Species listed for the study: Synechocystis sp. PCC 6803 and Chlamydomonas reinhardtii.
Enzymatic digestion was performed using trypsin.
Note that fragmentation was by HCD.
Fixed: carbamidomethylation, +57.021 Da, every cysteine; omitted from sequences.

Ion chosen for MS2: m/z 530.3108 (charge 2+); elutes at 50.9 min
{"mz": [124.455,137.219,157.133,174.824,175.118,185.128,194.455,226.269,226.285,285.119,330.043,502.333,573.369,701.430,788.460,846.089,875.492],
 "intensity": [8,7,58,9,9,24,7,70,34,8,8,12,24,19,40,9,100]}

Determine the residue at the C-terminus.
R (arginine).

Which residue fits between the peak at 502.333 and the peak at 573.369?
gap=71.036; residue=alanine (A); residue mass=71.037

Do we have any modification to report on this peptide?
Negative.

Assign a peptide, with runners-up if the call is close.
* ALSSQATLLR (0.99)

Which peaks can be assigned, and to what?
875.492 is y8; 157.133 is a2; 788.460 is y7; 573.369 is y5; 185.128 is b2; 701.430 is y6; 502.333 is y4; 175.118 is y1

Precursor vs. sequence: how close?
Theoretical m/z 530.3115; mass error -1.3 ppm.